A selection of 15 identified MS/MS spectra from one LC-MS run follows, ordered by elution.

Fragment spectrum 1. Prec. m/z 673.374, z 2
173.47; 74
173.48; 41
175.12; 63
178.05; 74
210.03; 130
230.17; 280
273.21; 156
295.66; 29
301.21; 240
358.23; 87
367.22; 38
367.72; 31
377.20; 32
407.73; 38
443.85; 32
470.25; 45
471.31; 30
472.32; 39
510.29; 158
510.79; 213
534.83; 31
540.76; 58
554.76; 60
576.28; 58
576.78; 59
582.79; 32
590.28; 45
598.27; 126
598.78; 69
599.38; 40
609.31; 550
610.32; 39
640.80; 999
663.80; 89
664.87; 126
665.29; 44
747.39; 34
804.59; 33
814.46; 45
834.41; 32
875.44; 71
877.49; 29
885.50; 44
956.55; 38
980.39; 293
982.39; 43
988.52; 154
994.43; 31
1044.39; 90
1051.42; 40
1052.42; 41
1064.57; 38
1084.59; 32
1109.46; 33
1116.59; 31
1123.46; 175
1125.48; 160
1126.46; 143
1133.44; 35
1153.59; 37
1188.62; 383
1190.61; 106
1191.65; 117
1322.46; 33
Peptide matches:
- [TMT6plex]-QLQSQAAQSR (confidence 90%)
Molecular formula: C52[13C]4H97N18[15N]O19 | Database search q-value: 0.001 | Measured neutral mass: 1344.733 Da
Peak identities: y(1) at 175.12 | y(7) at 747.39 | y(8) at 875.44 | y(9) at 988.52 | b(1) at 358.23 | b(2) at 471.31 | b(3) at 599.38 | b(5) at 814.46 | b(6) at 885.50 | b(7) at 956.55 | b(8) at 1084.59 | b(9)-18 at 1153.59 | parent-17(2+) at 664.87 | tag ion at 230.17

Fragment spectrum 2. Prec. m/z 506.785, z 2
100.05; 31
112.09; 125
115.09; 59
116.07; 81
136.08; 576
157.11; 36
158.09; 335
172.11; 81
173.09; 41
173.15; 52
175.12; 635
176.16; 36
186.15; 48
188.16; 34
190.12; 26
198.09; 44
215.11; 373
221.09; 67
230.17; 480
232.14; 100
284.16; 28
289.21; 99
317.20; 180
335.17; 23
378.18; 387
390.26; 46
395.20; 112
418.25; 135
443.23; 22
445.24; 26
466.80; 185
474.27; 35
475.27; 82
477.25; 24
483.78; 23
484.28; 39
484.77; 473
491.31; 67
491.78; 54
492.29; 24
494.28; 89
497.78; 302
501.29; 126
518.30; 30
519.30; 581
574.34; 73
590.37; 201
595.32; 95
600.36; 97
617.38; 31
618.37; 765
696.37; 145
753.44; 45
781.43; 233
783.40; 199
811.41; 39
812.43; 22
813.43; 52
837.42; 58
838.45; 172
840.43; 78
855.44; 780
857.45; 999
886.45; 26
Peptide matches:
- [TMT6plex]-STTVYGR (confidence 99%)
Molecular formula: C41[13C]4H74N11[15N]O14 | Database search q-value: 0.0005 | Measured neutral mass: 1011.555 Da
Peak identities: y(1) at 175.12 | y(2) at 232.14 | y(3) at 395.20 | y(4) at 494.28 | y(5) at 595.32 | y(6) at 696.37 | b(1) at 317.20 | b(2) at 418.25 | b(3) at 519.30 | b(4) at 618.37 | b(5) at 781.43 | b(6) at 838.45 | y(1)-18 at 157.11 | y(1)-17 at 158.09 | y(2)-17 at 215.11 | y(3)-17 at 378.18 | y(4)-17 at 477.25 | b(3)-18 at 501.29 | b(4)-18 at 600.36 | a(1) at 289.21 | a(2) at 390.26 | a(3) at 491.31 | a(4) at 590.37 | a(5) at 753.44 | parent-18(2+) at 497.78 | YG internal at 221.09 | immonium R-17 at 112.09 | immonium Y at 136.08 | tag ion at 230.17

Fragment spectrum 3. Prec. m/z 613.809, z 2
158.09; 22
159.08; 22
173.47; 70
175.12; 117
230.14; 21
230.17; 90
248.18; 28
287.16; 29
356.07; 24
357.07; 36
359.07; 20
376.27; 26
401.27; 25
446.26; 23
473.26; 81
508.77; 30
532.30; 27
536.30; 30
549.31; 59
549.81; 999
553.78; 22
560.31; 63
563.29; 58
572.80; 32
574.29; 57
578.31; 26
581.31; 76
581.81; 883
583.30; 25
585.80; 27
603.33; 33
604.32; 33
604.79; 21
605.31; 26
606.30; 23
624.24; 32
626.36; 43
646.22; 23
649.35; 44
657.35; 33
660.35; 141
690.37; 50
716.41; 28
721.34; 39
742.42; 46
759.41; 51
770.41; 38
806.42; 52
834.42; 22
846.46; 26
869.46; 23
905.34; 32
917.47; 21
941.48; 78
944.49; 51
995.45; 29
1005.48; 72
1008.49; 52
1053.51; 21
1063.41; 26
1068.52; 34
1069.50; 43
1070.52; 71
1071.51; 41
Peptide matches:
- [TMT6plex]-GADTM[Oxidation]IM[Oxidation]AR (confidence 90%)
Molecular formula: C46[13C]4H88N13[15N]O17S2 | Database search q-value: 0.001 | Measured neutral mass: 1225.603 Da
Peak identities: y(1) at 175.12 | b(3) at 473.26 | b(5) at 721.34 | b(6) at 834.42 | y(1)-17 at 158.09 | b(7)-64 at 917.47 | parent-64(2+) at 581.81 | tag ion at 230.17

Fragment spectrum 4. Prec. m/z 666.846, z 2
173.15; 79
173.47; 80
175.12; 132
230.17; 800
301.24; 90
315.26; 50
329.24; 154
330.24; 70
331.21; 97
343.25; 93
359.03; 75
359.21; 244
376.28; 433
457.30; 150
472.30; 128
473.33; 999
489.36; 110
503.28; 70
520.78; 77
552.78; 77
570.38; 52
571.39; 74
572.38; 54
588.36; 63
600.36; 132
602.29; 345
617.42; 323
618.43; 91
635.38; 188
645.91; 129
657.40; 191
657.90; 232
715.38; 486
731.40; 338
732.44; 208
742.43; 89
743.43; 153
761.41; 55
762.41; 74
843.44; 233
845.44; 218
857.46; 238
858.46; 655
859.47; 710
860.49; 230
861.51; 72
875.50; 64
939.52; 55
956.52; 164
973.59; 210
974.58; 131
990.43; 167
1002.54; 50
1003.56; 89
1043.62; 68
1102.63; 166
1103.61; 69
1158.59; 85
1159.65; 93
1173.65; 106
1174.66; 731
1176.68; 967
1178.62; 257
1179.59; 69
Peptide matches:
- [TMT6plex]-IC[Carbamidomethyl]LDNPSER (confidence 90%)
Molecular formula: C52[13C]4H94N15[15N]O19S | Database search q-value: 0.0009 | Measured neutral mass: 1331.677 Da
Peak identities: y(1) at 175.12 | y(5) at 602.29 | y(8) at 990.43 | b(1) at 343.25 | b(2) at 503.28 | b(4) at 731.40 | b(5) at 845.44 | a(1) at 315.26 | tag ion at 230.17
Likely interfering peptide: [TMT6plex]-VQIGDDPK[TMT6plex], 2+, precursor 665.39. Ions: y(1) at 376.28 | b(2) at 457.30 | y(2) at 473.33 | b(3) at 570.38 | y(3) at 588.36 | b(5) at 742.43 | b(6) at 857.46

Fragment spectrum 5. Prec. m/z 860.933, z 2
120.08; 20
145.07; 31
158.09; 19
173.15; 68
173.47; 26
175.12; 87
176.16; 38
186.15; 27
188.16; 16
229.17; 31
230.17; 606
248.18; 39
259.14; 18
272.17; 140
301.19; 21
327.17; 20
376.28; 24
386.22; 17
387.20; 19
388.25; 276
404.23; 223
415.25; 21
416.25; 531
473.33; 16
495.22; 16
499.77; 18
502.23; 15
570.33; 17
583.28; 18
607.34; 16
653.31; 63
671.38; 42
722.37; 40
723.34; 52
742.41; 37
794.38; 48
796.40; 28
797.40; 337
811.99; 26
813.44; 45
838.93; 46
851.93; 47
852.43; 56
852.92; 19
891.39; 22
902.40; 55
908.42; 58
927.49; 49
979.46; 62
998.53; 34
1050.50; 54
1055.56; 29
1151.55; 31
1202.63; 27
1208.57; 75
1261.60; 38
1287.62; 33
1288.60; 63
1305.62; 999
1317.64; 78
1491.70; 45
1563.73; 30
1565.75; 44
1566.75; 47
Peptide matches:
- [TMT6plex]-WPGTAANAGFDQTR (confidence 99%)
Molecular formula: C73[13C]4H114N21[15N]O23 | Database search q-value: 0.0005 | Measured neutral mass: 1719.851 Da
Peak identities: y(1) at 175.12 | y(3) at 404.23 | y(6) at 723.34 | y(7) at 794.38 | y(8) at 908.42 | y(9) at 979.46 | y(10) at 1050.50 | y(11) at 1151.55 | y(12) at 1208.57 | y(13) at 1305.62 | y(13)(2+) at 653.31 | b(1) at 416.25 | b(3) at 570.33 | b(4) at 671.38 | b(5) at 742.41 | b(6) at 813.44 | b(7) at 927.49 | b(8) at 998.53 | b(9) at 1055.56 | b(10) at 1202.63 | b(11) at 1317.64 | y(1)-17 at 158.09 | y(2)-17 at 259.14 | y(3)-18 at 386.22 | y(3)-17 at 387.20 | y(4)-17 at 502.23 | y(8)-17 at 891.39 | y(13)-18 at 1287.62 | y(13)-17 at 1288.60 | a(1) at 388.25 | parent-18(2+) at 851.93 | parent-17(2+) at 852.43 | PGTA internal at 327.17 | immonium F at 120.08 | tag ion at 230.17

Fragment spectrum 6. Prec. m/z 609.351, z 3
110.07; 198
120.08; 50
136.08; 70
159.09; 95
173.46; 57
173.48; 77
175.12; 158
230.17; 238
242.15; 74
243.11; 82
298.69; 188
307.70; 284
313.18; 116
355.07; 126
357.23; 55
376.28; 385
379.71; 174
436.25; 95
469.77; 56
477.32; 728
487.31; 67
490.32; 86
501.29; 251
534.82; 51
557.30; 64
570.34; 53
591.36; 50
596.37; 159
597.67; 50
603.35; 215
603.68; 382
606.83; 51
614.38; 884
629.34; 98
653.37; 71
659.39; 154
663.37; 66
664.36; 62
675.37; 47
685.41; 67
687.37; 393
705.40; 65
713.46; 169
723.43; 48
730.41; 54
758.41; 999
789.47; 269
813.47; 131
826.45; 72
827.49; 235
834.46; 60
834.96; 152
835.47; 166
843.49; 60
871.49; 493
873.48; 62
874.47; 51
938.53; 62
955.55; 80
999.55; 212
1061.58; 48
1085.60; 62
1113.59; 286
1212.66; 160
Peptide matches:
- [TMT6plex]-DGVWALQNVHTK[TMT6plex] (confidence 99%)
Molecular formula: C77[13C]8H134N20[15N]2O22 | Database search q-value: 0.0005 | Measured neutral mass: 1825.031 Da
Peak identities: y(1) at 376.28 | y(2) at 477.32 | y(3) at 614.38 | y(3)(2+) at 307.70 | y(4) at 713.46 | y(4)(2+) at 357.23 | y(5) at 827.49 | y(6) at 955.55 | y(7)(2+) at 534.82 | y(8)(2+) at 570.34 | y(9)(2+) at 663.37 | b(3) at 501.29 | b(4) at 687.37 | b(5) at 758.41 | b(6) at 871.49 | b(7) at 999.55 | b(8) at 1113.59 | b(9) at 1212.66 | b(10)(2+) at 675.37 | y(3)-18 at 596.37 | y(3)-18(2+) at 298.69 | y(6)-17 at 938.53 | y(6)-17(2+) at 469.77 | a(5) at 730.41 | a(6) at 843.49 | a(8) at 1085.60 | parent-18(3+) at 603.35 | parent-17(3+) at 603.68 | LQ internal at 242.15 | QN internal at 243.11 | immonium H at 110.07 | immonium W at 159.09 | tag ion at 230.17

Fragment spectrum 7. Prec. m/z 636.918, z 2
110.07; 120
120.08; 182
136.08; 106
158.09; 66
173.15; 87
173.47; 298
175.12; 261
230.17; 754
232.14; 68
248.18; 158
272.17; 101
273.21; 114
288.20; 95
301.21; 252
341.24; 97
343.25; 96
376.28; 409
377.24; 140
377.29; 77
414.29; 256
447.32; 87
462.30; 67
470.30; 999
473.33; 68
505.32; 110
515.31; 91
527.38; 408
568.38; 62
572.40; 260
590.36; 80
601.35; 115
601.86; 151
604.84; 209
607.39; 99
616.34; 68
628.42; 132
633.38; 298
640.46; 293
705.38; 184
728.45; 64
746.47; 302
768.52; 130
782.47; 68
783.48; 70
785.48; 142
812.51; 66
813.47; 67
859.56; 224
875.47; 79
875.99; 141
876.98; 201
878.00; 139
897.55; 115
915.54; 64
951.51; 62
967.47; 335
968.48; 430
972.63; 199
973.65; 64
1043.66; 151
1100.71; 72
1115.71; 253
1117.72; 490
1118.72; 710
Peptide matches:
- [TMT6plex]-ALLIQEK[TMT6plex] (confidence 99%)
Molecular formula: C53[13C]8H107N11[15N]2O15 | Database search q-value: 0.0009 | Measured neutral mass: 1271.821 Da
Peak identities: y(1) at 376.28 | y(2) at 505.32 | y(3) at 633.38 | y(4) at 746.47 | y(5) at 859.56 | y(6) at 972.63 | b(1) at 301.21 | b(2) at 414.29 | b(3) at 527.38 | b(4) at 640.46 | b(5) at 768.52 | b(6) at 897.55 | y(3)-17 at 616.34 | y(4)-18 at 728.45 | a(1) at 273.21 | tag ion at 230.17
Likely interfering peptide: [TMT6plex]-FVNDFDPNRPVK[TMT6plex], 3+, precursor 636.02. Ions: y(3) at 572.40 | b(3) at 590.36 | b(4) at 705.38 | b(6) at 967.47

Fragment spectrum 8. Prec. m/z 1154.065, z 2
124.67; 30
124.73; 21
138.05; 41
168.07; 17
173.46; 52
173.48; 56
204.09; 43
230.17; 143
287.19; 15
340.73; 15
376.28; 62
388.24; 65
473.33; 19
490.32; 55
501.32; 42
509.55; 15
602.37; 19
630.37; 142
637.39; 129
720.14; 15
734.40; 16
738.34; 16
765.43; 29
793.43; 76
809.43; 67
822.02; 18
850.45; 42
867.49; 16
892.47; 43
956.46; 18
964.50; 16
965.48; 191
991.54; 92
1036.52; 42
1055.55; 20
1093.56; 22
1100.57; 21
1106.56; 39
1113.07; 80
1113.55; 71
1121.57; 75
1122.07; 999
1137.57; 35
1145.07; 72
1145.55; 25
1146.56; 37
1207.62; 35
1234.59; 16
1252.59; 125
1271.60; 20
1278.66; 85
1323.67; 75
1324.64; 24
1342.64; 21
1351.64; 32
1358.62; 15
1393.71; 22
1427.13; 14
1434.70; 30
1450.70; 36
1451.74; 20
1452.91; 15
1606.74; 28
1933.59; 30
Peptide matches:
- [TMT6plex]-GTLEYGDATDVM[Oxidation]GDFNK[TMT6plex] (confidence 99%)
Molecular formula: C94[13C]8H157N21[15N]2O35S | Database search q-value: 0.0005 | Measured neutral mass: 2306.115 Da
Peak identities: y(1) at 376.28 | y(2) at 490.32 | y(3) at 637.39 | y(5) at 809.43 | y(6) at 956.46 | y(7) at 1055.55 | y(9) at 1271.60 | y(10) at 1342.64 | b(1) at 287.19 | b(2) at 388.24 | b(3) at 501.32 | b(4) at 630.37 | b(5) at 793.43 | b(6) at 850.45 | b(7) at 965.48 | b(8) at 1036.52 | b(9) at 1137.57 | b(10) at 1252.59 | b(11) at 1351.64 | y(4)-18 at 734.40 | y(6)-64 at 892.47 | y(7)-64 at 991.54 | y(8)-64 at 1106.56 | y(9)-64 at 1207.62 | y(10)-64 at 1278.66 | y(10)-18 at 1324.64 | y(12)-64 at 1450.70 | b(10)-18 at 1234.59 | b(12)-64 at 1434.70 | b(14)-64 at 1606.74 | a(3) at 473.33 | a(4) at 602.37 | a(5) at 765.43 | a(11) at 1323.67 | parent-64(2+) at 1122.07 | parent-18(2+) at 1145.07 | parent-17(2+) at 1145.55 | tag ion at 230.17

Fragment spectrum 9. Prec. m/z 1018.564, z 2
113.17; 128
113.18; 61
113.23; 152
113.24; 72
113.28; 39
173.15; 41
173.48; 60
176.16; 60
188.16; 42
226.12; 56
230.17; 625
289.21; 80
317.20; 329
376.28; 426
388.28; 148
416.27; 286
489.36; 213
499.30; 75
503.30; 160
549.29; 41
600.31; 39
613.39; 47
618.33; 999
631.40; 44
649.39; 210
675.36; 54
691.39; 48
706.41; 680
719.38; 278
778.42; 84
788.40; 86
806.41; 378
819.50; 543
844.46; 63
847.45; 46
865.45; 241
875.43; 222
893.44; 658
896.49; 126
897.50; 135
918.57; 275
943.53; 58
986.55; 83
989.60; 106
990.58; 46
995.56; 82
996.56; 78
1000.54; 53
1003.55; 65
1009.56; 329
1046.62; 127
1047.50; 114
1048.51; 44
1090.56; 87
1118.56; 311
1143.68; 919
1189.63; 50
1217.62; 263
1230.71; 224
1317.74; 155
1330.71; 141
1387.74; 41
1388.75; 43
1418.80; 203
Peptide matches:
- [TMT6plex]-SVSDTSSPGAVLGC[Carbamidomethyl]LK[TMT6plex] (confidence 99%)
Molecular formula: C81[13C]8H152N20[15N]2O29S | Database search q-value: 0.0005 | Measured neutral mass: 2035.113 Da
Peak identities: y(1) at 376.28 | y(2) at 489.36 | y(3) at 649.39 | y(4) at 706.41 | y(5) at 819.50 | y(6) at 918.57 | y(7) at 989.60 | y(8) at 1046.62 | y(9) at 1143.68 | y(10) at 1230.71 | y(11) at 1317.74 | y(12) at 1418.80 | b(1) at 317.20 | b(2) at 416.27 | b(3) at 503.30 | b(4) at 618.33 | b(5) at 719.38 | b(6) at 806.41 | b(7) at 893.44 | b(10) at 1118.56 | b(11) at 1217.62 | b(12) at 1330.71 | b(4)-18 at 600.31 | b(6)-18 at 788.40 | b(7)-18 at 875.43 | a(1) at 289.21 | a(2) at 388.28 | a(5) at 691.39 | a(6) at 778.42 | a(7) at 865.45 | a(10) at 1090.56 | a(11) at 1189.63 | parent-18(2+) at 1009.56 | PGA internal at 226.12 | tag ion at 230.17

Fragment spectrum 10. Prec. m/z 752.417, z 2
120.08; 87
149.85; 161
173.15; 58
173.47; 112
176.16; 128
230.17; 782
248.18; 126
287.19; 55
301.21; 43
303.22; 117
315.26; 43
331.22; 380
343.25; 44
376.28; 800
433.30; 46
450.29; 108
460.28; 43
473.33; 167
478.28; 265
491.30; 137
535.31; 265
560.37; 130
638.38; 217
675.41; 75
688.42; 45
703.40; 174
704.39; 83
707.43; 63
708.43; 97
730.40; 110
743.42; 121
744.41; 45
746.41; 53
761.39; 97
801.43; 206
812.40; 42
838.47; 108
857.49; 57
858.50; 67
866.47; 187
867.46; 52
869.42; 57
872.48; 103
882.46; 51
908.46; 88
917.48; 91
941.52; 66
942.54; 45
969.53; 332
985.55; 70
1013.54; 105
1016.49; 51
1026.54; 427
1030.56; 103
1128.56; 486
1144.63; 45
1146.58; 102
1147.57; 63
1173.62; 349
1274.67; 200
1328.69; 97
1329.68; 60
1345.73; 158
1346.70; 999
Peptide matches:
- [TMT6plex]-TFGPAYFDK[TMT6plex] (confidence 99%)
Molecular formula: C67[13C]8H108N12[15N]2O18 | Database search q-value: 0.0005 | Measured neutral mass: 1502.819 Da
Peak identities: y(1) at 376.28 | y(2) at 491.30 | y(3) at 638.38 | y(4) at 801.43 | y(5) at 872.48 | y(6) at 969.53 | y(7) at 1026.54 | y(8) at 1173.62 | b(1) at 331.22 | b(2) at 478.28 | b(3) at 535.31 | b(5) at 703.40 | b(6) at 866.47 | b(7) at 1013.54 | b(8) at 1128.56 | b(2)-18 at 460.28 | a(1) at 303.22 | a(2) at 450.29 | a(5) at 675.41 | a(6) at 838.47 | parent-18(2+) at 743.42 | immonium F at 120.08 | tag ion at 230.17

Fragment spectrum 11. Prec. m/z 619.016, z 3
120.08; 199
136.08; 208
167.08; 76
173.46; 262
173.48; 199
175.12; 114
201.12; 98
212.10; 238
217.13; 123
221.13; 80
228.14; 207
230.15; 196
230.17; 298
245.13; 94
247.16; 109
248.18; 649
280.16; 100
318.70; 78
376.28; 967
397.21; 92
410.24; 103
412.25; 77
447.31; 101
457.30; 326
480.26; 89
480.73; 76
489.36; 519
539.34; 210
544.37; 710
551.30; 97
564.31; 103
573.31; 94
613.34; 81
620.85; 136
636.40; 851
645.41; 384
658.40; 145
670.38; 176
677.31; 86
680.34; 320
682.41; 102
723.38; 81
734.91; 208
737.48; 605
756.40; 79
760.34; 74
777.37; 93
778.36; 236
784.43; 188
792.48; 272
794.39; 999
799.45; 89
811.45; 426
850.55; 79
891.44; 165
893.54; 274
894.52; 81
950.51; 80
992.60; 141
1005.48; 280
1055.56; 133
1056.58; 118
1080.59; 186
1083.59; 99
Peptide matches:
- [TMT6plex]-YSAENPNITFLK[TMT6plex] (confidence 99%)
Molecular formula: C80[13C]8H137N17[15N]2O24 | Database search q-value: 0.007 | Measured neutral mass: 1854.026 Da
Peak identities: y(1) at 376.28 | y(2) at 489.36 | y(4) at 737.48 | y(5) at 850.55 | b(2) at 480.26 | b(3) at 551.30 | b(4) at 680.34 | b(5) at 794.39 | b(6) at 891.44 | b(7) at 1005.48 | b(5)-17 at 777.37 | parent-17(3+) at 613.34 | immonium F at 120.08 | immonium Y at 136.08 | tag ion at 230.17

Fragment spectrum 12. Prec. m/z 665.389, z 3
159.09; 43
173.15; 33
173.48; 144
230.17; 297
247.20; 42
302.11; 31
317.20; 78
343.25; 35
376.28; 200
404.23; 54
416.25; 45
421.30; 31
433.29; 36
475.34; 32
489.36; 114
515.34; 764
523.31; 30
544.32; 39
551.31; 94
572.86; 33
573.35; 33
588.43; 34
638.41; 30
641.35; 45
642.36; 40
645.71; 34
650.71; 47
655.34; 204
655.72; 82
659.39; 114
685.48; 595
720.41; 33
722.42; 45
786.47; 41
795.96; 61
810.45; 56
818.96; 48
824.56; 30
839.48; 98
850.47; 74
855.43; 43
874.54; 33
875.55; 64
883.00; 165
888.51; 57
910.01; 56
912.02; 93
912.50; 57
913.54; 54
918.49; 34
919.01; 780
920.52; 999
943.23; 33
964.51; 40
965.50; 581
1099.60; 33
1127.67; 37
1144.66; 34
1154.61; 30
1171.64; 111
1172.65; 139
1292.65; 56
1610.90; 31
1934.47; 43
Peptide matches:
- [TMT6plex]-SSFLWDSTRPVLK[TMT6plex] (confidence 99%)
Molecular formula: C87[13C]8H150N20[15N]2O24 | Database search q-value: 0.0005 | Measured neutral mass: 1993.145 Da
Peak identities: y(1) at 376.28 | y(2) at 489.36 | y(3) at 588.43 | y(4) at 685.48 | y(4)(2+) at 343.25 | y(5)(2+) at 421.30 | y(7)(2+) at 515.34 | y(10)(2+) at 722.42 | y(11)(2+) at 795.96 | y(12)(2+) at 839.48 | b(1) at 317.20 | b(2) at 404.23 | b(3) at 551.31 | b(5) at 850.47 | b(6) at 965.50 | b(9)(2+) at 655.34 | y(5)-17 at 824.56 | y(8)-17 at 1127.67 | b(9)-17 at 1292.65 | a(3) at 523.31 | parent-18(3+) at 659.39 | WD internal at 302.11 | immonium W at 159.09 | tag ion at 230.17

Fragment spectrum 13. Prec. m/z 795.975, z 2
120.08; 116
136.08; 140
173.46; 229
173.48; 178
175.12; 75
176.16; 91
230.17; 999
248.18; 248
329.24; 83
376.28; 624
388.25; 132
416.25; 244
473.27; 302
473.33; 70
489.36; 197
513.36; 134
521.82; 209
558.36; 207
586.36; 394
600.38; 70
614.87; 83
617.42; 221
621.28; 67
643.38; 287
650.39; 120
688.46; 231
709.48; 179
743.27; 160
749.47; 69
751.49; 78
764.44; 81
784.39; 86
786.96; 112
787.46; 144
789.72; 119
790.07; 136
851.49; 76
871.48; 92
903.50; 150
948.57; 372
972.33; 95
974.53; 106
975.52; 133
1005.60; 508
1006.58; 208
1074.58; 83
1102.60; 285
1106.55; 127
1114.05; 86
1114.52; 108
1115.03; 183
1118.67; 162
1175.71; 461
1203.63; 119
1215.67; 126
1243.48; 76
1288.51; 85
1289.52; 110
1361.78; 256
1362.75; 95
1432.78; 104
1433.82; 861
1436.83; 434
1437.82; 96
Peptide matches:
- [TMT6plex]-WGLGPYAQIK[TMT6plex] (confidence 99%)
Molecular formula: C71[13C]8H121N15[15N]2O17 | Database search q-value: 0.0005 | Measured neutral mass: 1589.935 Da
Peak identities: y(1) at 376.28 | y(2) at 489.36 | y(3) at 617.42 | y(4) at 688.46 | y(6) at 948.57 | y(7) at 1005.60 | y(8) at 1118.67 | y(9) at 1175.71 | b(1) at 416.25 | b(2) at 473.27 | b(3) at 586.36 | b(4) at 643.38 | b(6) at 903.50 | b(7) at 974.53 | b(8) at 1102.60 | b(9) at 1215.67 | a(1) at 388.25 | a(3) at 558.36 | parent-18(2+) at 786.96 | parent-17(2+) at 787.46 | immonium Y at 136.08 | tag ion at 230.17

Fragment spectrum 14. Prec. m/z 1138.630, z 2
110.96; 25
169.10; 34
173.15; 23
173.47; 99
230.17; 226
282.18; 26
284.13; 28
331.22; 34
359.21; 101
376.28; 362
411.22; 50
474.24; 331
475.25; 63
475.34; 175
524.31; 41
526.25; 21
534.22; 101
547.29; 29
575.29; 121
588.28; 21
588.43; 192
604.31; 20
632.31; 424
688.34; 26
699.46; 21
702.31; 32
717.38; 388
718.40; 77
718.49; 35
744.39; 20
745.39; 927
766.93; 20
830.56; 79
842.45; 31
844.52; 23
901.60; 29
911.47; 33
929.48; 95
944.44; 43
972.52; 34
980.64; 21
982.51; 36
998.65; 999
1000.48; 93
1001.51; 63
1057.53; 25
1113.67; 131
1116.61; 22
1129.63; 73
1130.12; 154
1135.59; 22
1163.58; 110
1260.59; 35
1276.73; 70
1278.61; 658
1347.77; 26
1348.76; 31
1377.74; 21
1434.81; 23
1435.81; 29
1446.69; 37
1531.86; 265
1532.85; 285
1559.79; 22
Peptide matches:
- [TMT6plex]-EDTGLPSAYDPAIELVK[TMT6plex] (confidence 99%)
Molecular formula: C97[13C]8H168N20[15N]2O33 | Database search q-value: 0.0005 | Measured neutral mass: 2275.245 Da
Peak identities: y(1) at 376.28 | y(2) at 475.34 | y(3) at 588.43 | y(5) at 830.56 | y(6) at 901.60 | y(7) at 998.65 | y(8) at 1113.67 | y(9) at 1276.73 | y(10) at 1347.77 | y(11) at 1434.81 | y(12) at 1531.86 | b(1) at 359.21 | b(2) at 474.24 | b(3) at 575.29 | b(4) at 632.31 | b(5) at 745.39 | b(6) at 842.45 | b(7) at 929.48 | b(9) at 1163.58 | b(10) at 1278.61 | b(12) at 1446.69 | b(13) at 1559.79 | y(4)-18 at 699.46 | y(7)-18 at 980.64 | b(7)-18 at 911.47 | b(8)-18 at 982.51 | b(10)-18 at 1260.59 | a(1) at 331.22 | a(3) at 547.29 | a(4) at 604.31 | parent-18(2+) at 1129.63 | parent-17(2+) at 1130.12 | PA internal at 169.10 | PAI internal at 282.18 | DPA internal at 284.13 | PAIE internal at 411.22 | PAIEL internal at 524.31 | PSAYD internal at 534.22 | tag ion at 230.17 | y(10) iso1 at 1348.76 | y(11) iso1 at 1435.81 | y(12) iso1 at 1532.85

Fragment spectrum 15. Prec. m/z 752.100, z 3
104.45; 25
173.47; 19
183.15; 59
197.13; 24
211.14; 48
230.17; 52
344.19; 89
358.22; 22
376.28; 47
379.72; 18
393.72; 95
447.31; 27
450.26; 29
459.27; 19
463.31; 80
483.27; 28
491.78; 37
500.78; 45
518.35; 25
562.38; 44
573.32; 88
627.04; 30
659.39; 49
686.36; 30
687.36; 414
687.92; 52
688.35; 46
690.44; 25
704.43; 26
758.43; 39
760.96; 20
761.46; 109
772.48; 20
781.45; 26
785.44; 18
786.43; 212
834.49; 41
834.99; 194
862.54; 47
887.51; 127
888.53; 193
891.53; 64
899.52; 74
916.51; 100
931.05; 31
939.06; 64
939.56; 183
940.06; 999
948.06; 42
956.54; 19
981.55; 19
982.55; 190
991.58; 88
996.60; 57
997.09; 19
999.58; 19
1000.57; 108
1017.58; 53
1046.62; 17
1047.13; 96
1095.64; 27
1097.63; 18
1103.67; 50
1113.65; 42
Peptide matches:
- [TMT6plex]-SVATALDPLLQPDWAAK[TMT6plex] (confidence 90%)
Molecular formula: C98[13C]8H170N22[15N]2O29 | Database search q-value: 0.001 | Measured neutral mass: 2253.278 Da
Peak identities: y(1) at 376.28 | y(2) at 447.31 | y(3) at 518.35 | y(4) at 704.43 | y(6) at 916.51 | b(5) at 659.39 | b(6) at 772.48 | b(7) at 887.51 | b(9) at 1097.63 | tag ion at 230.17

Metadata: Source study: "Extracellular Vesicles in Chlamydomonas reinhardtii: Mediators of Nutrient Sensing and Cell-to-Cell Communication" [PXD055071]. The sample was sourced from Chlamydomonas reinhardtii. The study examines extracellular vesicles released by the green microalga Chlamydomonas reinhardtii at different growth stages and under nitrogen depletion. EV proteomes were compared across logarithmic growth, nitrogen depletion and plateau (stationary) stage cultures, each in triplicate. Sample details: material: extracellular vesicles from culture medium. The sample was digested using trypsin. The fragmentation method was HCD, and the measurements were made on Orbitrap Fusion.